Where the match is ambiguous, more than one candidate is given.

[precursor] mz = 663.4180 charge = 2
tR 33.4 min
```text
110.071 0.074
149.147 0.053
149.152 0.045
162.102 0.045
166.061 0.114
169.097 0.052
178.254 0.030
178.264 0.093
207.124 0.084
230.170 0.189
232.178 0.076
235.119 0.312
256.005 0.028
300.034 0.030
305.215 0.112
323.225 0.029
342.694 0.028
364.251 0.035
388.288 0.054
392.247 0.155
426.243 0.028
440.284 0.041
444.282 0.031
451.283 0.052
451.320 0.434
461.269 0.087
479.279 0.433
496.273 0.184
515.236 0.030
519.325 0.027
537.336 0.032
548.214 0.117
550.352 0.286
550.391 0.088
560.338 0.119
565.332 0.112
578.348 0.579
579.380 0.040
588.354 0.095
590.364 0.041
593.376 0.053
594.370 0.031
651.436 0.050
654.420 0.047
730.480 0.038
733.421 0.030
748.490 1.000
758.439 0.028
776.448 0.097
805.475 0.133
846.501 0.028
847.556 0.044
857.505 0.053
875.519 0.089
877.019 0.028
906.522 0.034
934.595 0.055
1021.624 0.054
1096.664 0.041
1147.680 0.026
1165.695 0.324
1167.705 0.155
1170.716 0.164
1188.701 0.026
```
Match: (+304.21)-SSVPTVK(+304.21)
Estimated confidence: 99%
Elemental formula: C47[13C]14H106N10[15N]4O17; Error: +0.2 ppm; Matched intensity: 54%; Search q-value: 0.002; From protein: Methylmalonate-semialdehyde/malonate-semialdehyde dehydrogenase [acylating], mitochondrial (Aldh6a1, Q9EQ20); Peptide ends: one end was not made by the enzyme; Order taken from the database: none
What each peak is: 305.215 cleaved tag | 364.251 a1 | 392.247 b1 | 451.283 a2 | 451.320 y1 | 461.269 b2-H2O | 479.279 b2 | 550.352 a3 | 550.391 y2 | 560.338 b3-H2O | 578.348 b3 | 651.436 y3 | 730.480 y4-H2O | 748.490 y4 | 758.439 b5-H2O | 776.448 b5 | 847.556 y5 | 857.505 b6-H2O | 875.519 b6 | 934.595 y6

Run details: Sampled organism(s): Mus musculus. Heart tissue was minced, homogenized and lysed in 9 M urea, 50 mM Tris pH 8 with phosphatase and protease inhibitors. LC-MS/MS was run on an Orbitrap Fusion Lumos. The proteins had been digested by trypsin. Note that the data were acquired on Orbitrap Fusion Lumos with HCD fragmentation.